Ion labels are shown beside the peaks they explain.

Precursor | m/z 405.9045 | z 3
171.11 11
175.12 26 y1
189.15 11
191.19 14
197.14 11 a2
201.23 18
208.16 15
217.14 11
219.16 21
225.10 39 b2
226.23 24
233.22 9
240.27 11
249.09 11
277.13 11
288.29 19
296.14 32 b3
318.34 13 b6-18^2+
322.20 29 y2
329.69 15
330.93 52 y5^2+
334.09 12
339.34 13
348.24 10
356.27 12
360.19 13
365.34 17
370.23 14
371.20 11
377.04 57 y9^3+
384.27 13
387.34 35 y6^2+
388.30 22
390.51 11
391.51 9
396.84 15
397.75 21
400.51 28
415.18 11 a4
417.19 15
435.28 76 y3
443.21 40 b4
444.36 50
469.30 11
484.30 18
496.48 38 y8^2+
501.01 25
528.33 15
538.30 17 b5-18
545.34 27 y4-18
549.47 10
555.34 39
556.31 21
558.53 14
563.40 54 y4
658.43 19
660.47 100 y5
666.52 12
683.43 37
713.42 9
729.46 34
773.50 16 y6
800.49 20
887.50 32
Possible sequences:
* SHAFLPKIFR - 0.99
Elemental formula: C59H90N16O12
Calculated mass: 1214.6924 Da
Precursor mass error: -0.6 ppm
Matched intensity: 45%
Source protein: 2',3'-cyclic-nucleotide 3'-phosphodiesterase (CNP, A0A6J0V362)
Protein positions: 51-60
Precursor neutral mass: 1214.692 Da
Order not fixed by the main ion series: none

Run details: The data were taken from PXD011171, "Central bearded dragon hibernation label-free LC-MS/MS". The biological source of the sample is Pogona vitticeps. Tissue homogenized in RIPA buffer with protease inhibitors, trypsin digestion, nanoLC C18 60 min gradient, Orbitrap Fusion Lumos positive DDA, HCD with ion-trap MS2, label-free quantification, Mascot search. The sample was digested using trypsin. The data come from Orbitrap Fusion Lumos. Fragment m/z values are accurate only to about 0.5.